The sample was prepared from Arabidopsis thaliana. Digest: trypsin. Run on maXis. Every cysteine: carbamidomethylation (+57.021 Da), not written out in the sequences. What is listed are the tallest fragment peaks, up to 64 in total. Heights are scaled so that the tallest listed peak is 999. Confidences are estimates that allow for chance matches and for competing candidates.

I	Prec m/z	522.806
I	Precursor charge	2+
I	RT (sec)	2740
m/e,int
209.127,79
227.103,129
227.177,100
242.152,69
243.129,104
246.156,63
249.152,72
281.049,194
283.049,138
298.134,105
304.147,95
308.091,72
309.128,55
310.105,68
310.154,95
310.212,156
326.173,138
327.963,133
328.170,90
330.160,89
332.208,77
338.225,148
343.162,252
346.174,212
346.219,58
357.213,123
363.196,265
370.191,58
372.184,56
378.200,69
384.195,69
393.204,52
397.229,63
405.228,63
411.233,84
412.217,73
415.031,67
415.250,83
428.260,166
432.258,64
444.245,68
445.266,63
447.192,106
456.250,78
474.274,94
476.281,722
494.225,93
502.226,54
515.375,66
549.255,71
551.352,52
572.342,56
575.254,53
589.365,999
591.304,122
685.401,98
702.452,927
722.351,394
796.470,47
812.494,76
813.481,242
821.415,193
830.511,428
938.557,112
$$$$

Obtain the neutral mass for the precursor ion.
It comes to 1043.597 Da, via (m/z − 1.00728) × 2.

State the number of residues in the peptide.
9 residues in total.

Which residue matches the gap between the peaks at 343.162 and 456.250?
The observed gap, 113.088, agrees with the residue mass of leucine or isoleucine (L/I), 113.084.

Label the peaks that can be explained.
363.20 → y3
476.28 → y4
589.37 → y5
702.45 → y6
830.51 → y7
343.16 → b3
456.25 → b4
346.17 → y3-NH3
572.34 → y5-NH3
812.49 → y7-H2O
813.48 → y7-NH3
227.18 → int. IL
242.15 → int. QI

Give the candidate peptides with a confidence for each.
DVQILLTSR [99%]

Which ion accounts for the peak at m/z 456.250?
The ion b4 gives the peak at m/z 456.250; it corresponds to the first 4 residues (DVQI), charge 1+.

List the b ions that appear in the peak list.
b3 and b4.

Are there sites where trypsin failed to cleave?
Count: 0.